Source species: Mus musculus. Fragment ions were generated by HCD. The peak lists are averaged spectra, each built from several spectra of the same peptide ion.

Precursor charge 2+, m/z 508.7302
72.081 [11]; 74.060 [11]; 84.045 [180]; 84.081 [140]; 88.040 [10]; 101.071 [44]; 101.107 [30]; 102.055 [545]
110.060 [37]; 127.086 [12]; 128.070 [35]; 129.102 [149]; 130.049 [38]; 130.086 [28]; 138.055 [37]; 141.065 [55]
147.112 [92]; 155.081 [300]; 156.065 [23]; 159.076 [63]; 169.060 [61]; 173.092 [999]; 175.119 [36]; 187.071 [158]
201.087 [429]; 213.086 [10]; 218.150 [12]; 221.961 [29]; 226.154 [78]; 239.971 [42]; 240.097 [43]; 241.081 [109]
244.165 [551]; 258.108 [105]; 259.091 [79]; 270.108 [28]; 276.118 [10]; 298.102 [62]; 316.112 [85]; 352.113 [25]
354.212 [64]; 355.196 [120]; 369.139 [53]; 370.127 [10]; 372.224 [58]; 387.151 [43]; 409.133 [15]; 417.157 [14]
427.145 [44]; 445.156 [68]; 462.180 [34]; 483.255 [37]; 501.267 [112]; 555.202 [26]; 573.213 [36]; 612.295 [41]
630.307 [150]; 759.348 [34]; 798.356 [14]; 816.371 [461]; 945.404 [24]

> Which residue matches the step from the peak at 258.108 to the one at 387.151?
The distance between the peaks is 129.043, which fits the residue mass of glutamate (E), 129.043.

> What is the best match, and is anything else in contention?
AEGEEEQPK [high, 99%]

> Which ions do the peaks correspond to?
147.11 [y1]; 244.17 [y2]; 372.22 [y3]; 501.27 [y4]; 630.31 [y5]; 759.35 [y6]; 816.37 [y7]; 945.40 [y8]; 201.09 [b2]; 258.11 [b3]; 387.15 [b4]; 129.10 [y1-H2O]; 130.09 [y1-NH3]; 226.15 [y2-H2O]; 354.21 [y3-H2O]; 355.20 [y3-NH3]; 483.26 [y4-H2O]; 612.30 [y5-H2O]; 798.36 [y7-H2O]; 240.10 [b3-H2O]; 369.14 [b4-H2O]; 173.09 [a2]; 159.08 [internal-EG-CO]; 169.06 [internal-EG-H2O]; 187.07 [internal-EG]; 241.08 [internal-EE-H2O]; 259.09 [internal-EE]; 298.10 [internal-EGE-H2O]; 316.11 [internal-EGE]; 445.16 [internal-EGEE]; 84.05 [Imm-E-H2O]; 84.08 [Imm-K-NH3]; 101.07 [Imm-Q]; 101.11 [Imm-K]; 102.06 [Imm-E]